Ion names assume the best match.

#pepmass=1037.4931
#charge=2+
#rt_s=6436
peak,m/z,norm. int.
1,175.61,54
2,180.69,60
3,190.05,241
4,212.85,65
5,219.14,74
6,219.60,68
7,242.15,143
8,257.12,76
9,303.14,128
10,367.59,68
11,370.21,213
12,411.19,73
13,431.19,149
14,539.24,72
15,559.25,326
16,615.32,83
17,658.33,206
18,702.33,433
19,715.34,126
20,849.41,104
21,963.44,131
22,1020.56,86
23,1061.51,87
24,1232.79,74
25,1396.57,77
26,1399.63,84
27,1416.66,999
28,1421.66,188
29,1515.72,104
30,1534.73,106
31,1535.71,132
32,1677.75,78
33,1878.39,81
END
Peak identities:
702.33,y(6)
849.41,y(7) +F
963.44,y(8) +N
1416.66,y(12)
1515.72,y(13) +V
190.05,b(1) +(ac)-M(ox)
303.14,b(2) +L
431.19,b(3) +Q
559.25,b(4) +Q
658.33,b(5) +V
1399.63,y(12)-NH3
242.15,int. LQ
257.12,int. QQ
370.21,int. LQQ
715.34,int. PENINF
Hits: {"(ac)-M(ox)LQQVPENINFPAEEEK": "very high"}
Mods: acetylation on the N-terminus and oxidation on M1; Elemental formula: C90H140N22O32S; Monoisotopic mass: 2072.9725 Da; Precursor mass error: -0.4 ppm; Intensity explained: 69%; Cleavages seen: 8 of 16; Protein's organism: Homo sapiens; Neutral mass: 2072.972 Da; Residues the ladder does not order: P6-I9, P12-K17

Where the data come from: Sample species: Homo sapiens. The sample: strain: HEK293T; material: cells; genotype: overexpression of FLAG-tagged LARS; extract: anti-FLAG affinity purification, in-gel digest of LARS band. Enzyme used for proteolysis: trypsin. Instrument = Orbitrap Eclipse.